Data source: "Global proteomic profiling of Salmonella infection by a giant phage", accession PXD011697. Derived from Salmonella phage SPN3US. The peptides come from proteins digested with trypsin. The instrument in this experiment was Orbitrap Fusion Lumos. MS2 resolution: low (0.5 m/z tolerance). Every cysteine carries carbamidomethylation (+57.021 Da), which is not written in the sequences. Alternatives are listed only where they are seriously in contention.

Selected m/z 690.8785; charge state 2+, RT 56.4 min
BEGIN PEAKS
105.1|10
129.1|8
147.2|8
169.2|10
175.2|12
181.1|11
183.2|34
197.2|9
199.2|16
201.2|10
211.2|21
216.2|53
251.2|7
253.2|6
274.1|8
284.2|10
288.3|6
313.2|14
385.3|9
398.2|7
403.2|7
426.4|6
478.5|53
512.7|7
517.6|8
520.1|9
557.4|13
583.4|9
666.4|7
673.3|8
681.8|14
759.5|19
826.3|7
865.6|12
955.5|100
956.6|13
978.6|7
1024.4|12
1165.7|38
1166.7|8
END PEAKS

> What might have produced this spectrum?
SQPLPVSDATPLR
Certainty: 0.99

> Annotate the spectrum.
175.2: y1; 288.3: y2; 385.3: y3; 557.4: y5; 759.5: y7; 955.5: y9; 478.5: y9++; 1165.7: y11; 583.4: y11++; 216.2: b2; 313.2: b3; 426.4: b4; 199.2: b2-NH3; 978.6: b10-H2O; 398.2: a4; 681.8: prec-H2O++; 956.6: y9 isotope; 1166.7: y11 isotope

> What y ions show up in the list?
y1, y2, y3, y5, y7, y9 and y11.